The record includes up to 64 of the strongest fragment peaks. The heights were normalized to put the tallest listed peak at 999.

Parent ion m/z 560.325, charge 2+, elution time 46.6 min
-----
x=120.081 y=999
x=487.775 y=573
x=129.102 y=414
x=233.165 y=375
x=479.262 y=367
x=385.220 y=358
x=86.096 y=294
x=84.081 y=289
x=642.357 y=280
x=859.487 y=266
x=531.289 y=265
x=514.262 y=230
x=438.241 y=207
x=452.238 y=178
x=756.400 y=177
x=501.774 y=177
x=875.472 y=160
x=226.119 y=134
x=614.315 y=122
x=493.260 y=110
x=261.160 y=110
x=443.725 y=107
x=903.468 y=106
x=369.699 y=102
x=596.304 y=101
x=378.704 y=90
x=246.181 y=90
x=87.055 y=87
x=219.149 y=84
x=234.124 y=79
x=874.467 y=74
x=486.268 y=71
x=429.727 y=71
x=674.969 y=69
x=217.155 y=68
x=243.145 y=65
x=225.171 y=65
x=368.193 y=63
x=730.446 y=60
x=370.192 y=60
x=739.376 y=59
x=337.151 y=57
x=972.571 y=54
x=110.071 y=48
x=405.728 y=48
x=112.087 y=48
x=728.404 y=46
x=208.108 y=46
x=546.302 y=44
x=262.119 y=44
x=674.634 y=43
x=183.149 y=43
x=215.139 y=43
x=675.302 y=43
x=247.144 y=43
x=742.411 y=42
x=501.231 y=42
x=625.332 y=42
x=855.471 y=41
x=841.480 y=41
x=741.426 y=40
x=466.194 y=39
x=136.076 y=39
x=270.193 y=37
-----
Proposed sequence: FLEENKIKV [0.98]
Modified residues: none
Chemical formula: C52H86N12O15
Calculated mass: 1118.6336 Da
Explained intensity: 32%
Backbone bonds with an ion: 4 of 8
Source protein: Arfaptin-2 (ARFIP2, P53365)
Position in protein: 285-293
Taxon: Homo sapiens
Peak assignments:
mz,ion
84.08,immonium K-NH3
86.10,immonium L/I
87.06,immonium N
120.08,immonium F
233.17,a_2
246.18,y_2
261.16,b_2
501.23,b_4-H2O
730.45,y_6
841.48,y_7-H2O
859.49,y_7
874.47,b_7
972.57,y_8
Probably co-isolated: RIDEKNFVV, charge 2, m/z 560.31; its peaks: y_2 217.16, b_2 270.19, b_3 385.22, b_4 514.26, b_5 642.36, b_6 756.40, b_7 903.47

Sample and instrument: The sample was obtained from Homo sapiens. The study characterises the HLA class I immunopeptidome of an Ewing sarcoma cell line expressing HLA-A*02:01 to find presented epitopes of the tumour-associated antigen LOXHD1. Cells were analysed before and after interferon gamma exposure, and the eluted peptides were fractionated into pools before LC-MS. Experimental condition: run type: fraction series; strain: SK-N-MC expressing HLA-A*02:01; material: cells; health: Ewing sarcoma; treatment: interferon gamma; dose: 100 IU/mL; time: 24 h; extract: HLA class I peptides (bb7.2 immunoprecipitation); fraction: 8. Enzyme: none (no digestion step). Spectra were acquired by HCD fragmentation; the instrument was Orbitrap Fusion.